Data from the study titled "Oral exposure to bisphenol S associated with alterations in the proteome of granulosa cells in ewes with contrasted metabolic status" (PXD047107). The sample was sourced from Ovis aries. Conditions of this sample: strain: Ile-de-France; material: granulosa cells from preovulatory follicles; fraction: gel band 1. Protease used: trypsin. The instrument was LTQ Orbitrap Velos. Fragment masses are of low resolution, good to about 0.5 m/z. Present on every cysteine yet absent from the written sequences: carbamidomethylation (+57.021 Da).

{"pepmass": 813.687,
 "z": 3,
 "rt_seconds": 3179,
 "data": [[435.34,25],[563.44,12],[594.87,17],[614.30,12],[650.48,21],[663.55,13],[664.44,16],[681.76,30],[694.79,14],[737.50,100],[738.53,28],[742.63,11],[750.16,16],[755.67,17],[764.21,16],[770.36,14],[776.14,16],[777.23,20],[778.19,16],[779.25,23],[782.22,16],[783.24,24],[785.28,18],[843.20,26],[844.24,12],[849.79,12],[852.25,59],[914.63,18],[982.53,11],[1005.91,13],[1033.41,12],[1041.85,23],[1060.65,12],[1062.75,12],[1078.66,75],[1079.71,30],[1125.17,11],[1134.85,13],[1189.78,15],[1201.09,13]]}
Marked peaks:
435.34  y3 +PYR
563.44  y4 +K
650.48  y5 +S
737.50  y6 +S
1078.66  y9 +PED
1041.85  y17++
1134.85  y19++ +GE
681.76  b12++
852.25  b15++ +PED
738.53  y6 iso1
1079.71  y9 iso1
Peptide call: NGGETSEMYLIQPEDSSKPYR plus a calcium ion in place of two protons (+37.947 Da), site not determined (uncertain, 40%)
Measured neutral mass: 2438.039 Da